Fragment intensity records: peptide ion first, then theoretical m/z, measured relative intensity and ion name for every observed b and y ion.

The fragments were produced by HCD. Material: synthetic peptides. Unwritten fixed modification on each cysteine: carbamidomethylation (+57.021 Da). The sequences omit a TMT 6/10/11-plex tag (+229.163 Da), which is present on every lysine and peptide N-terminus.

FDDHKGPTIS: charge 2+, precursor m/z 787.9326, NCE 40
110.071	5	imm. H
219.134	1	y2
377.239	14	b1
417.234	3	y4
492.266	44	b2
551.308	21	b5++
579.819	16	b6++
607.292	100	b3
628.345	6	b7++
678.869	7	b8++
735.411	2	b9++
744.351	20	b4
831.514	14	y6
968.573	14	y7
1083.600	4	y8
1101.609	2	b5
1158.631	2	b6
1198.627	2	y9

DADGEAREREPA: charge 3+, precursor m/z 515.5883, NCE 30
187.108	14	y2
345.197	17	b1
414.720	90	y7++
472.251	3	y4
507.752	100	y9++
531.261	45	b3
588.283	7	b4
600.784	28	y11++
601.294	17	y5
717.325	31	b5

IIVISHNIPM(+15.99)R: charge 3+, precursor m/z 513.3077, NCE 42
175.119	28	y1
343.254	57	b1
392.200	3	y6++
419.207	14	y3
446.795	10	b6++
456.338	100	b2
503.816	21	b7++
532.291	5	y4
555.407	93	b3
560.358	2	b8++
646.334	6	y5
668.491	29	b4
755.523	28	b5

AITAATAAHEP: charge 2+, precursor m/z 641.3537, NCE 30
301.207	2	b1
382.172	6	y3
414.291	2	b2
453.209	1	y4
515.339	1	b3
519.301	47	b9++
583.822	100	b10++
586.376	2	b4
657.413	4	b5
758.461	5	b6
829.498	9	b7
900.535	44	b8
1037.594	2	b9

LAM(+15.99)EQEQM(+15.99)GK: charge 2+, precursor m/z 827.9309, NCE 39
343.254	100	b1
376.276	27	y1
414.291	72	b2
433.297	60	y2
561.327	9	b3
580.333	6	y3
690.369	10	b4
708.391	8	y4
818.428	6	b5
837.434	4	y5
947.471	6	b6
965.492	4	y6
1075.529	4	b7
1094.535	5	y7

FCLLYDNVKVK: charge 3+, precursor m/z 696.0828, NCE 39
376.276	62	y1
377.239	34	b1
416.805	13	y3++
466.339	12	y4++
475.344	34	y2
523.360	100	y5++
537.269	40	b2
580.874	11	y6++
650.353	41	b3
662.405	19	y7++
718.948	15	y8++
763.437	37	b4
775.490	12	y9++
806.452	21	b9++
832.602	17	y3
855.505	17	y10++
855.986	21	b10++
926.501	11	b5
931.670	3	y4
1041.528	32	b6
1045.713	7	y5
1155.571	9	b7
1160.740	5	y6
1254.639	3	b8
1323.804	5	y7
1436.888	3	y8

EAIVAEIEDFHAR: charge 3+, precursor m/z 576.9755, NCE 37
175.119	14	y1
192.111	6	y3++
246.156	12	y2
265.645	5	y4++
323.159	3	y5++
359.213	9	b1
383.215	14	y3
387.680	4	y6++
430.250	47	b2
444.222	4	y7++
530.283	44	y4
543.334	100	b3
642.402	68	b4
645.310	35	y5
713.440	45	b5
774.353	52	y6
842.482	42	b6
887.437	21	y7
955.566	2	b7
1016.480	10	y8
1087.517	10	y9
1186.585	1	y10
1199.636	1	b9

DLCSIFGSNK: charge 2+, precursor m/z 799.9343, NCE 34
345.197	80	b1
376.276	100	y1
490.319	16	y2
577.351	10	y3
618.312	30	b3
634.372	50	y4
705.344	35	b4
781.441	64	y5
818.428	35	b5
894.525	15	y6
965.496	23	b6
981.557	17	y7
1141.587	22	y8
1254.671	14	y9